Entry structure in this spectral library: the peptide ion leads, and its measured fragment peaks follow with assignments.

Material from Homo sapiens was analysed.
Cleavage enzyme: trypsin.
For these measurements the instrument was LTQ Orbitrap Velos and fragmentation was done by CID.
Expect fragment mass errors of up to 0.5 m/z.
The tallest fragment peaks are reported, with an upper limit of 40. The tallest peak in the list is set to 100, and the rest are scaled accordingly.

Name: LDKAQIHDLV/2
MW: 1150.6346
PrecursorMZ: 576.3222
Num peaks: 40
366.1 9
403.9 23
428.2 9 b4
452.7 14
455.3 10
461.3 55 b8(2+)
462.3 51
465.0 9
483.2 29 y4
495.1 11
504.2 31
509.2 27
517.9 100 b9(2+)
519.6 12
526.7 8
527.4 14
549.4 15
553.5 12
556.4 18 b5
558.3 23
559.2 16
562.1 15
564.4 18
566.7 14
567.3 56 precursor-H2O(2+)
568.0 39
568.8 10
570.3 17
596.4 19 y5
669.4 27 b6
670.6 14 b6+i
693.4 8
713.0 10
724.5 10 y6
726.6 11
795.5 20 y7
806.5 22 b7
807.5 12 b7+i
921.5 18 b8
922.6 9 b8+i
ID confidence: almost certain

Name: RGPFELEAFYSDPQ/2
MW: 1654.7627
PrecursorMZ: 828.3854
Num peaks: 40
244.0 29 y2
359.3 12 y3
580.2 8
587.4 9 b5
609.3 24 y5
629.0 33
629.7 8
664.4 20
684.4 8
685.4 8
700.8 11
714.2 16
746.3 8 b13-H2O(2+)
756.5 11 y6
772.8 8
777.5 8
801.5 12 a7
802.3 16
810.5 20
811.5 13
819.5 29 precursor-H2O(2+)
820.1 15
881.4 8
899.4 8
900.5 21 b8
901.7 10 b8+i
1047.6 47 b9
1048.6 26 b9+i
1049.7 9
1057.7 8
1058.8 12
1095.6 8
1106.4 10
1128.7 10
1210.6 26 b10
1211.8 13
1297.7 10 b11
1412.7 100 b12
1413.7 55 b12+i
1414.8 24
ID confidence: almost certain